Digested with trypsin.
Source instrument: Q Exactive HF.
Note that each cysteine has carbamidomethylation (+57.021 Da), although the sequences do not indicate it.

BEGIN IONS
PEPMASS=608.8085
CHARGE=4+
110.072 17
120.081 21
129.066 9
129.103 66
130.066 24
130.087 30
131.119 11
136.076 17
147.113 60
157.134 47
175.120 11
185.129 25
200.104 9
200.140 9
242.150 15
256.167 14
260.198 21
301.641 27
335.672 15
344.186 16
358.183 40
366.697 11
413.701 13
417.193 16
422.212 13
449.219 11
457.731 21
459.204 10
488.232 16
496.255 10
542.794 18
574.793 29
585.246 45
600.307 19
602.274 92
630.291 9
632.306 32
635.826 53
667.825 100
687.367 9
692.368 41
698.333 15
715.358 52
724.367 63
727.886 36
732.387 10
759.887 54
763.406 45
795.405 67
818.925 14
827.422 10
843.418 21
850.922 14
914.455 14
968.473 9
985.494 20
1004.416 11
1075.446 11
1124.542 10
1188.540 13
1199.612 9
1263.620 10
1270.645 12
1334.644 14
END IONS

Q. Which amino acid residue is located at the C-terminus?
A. Lysine [K].

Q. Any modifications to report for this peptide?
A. Yes, the following: oxidation on M19.

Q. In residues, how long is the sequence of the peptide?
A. A total of 22 residues.

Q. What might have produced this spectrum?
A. KQCANLQAAIADAEQRGEM[Oxidation]ALK
Reliability: 99%

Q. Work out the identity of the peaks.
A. 147.113 is y1; 260.198 is y2; 574.793 is y10^2+; 632.306 is y11^2+; 1334.644 is y12; 667.825 is y12^2+; 724.367 is y13^2+; 759.887 is y14^2+; 795.405 is y15^2+; 417.193 is b3; 488.232 is b4; 602.274 is b5; 301.641 is b5^2+; 715.358 is b6; 358.183 is b6^2+; 843.418 is b7; 422.212 is b7^2+; 914.455 is b8; 457.731 is b8^2+; 985.494 is b9; 129.103 is y1-H2O; 130.087 is y1-NH3; 542.794 is y10-CH4SO^2+; 1199.612 is y11-CH4SO; 600.307 is y11-CH4SO^2+; 1270.645 is y12-CH4SO; 635.826 is y12-CH4SO^2+; 692.368 is y13-CH4SO^2+; 727.886 is y14-CH4SO^2+; 763.406 is y15-CH4SO^2+; 850.922 is y16-NH3^2+; 585.246 is b5-NH3; 698.333 is b6-NH3; 413.701 is b7-NH3^2+; 449.219 is b8-NH3^2+; 968.473 is b9-NH3; 687.367 is a6; 157.134 is internal AI-CO; 185.129 is internal AI; 200.104 is internal QA; 242.150 is internal LQ; 256.167 is internal AAI; 459.204 is internal CANL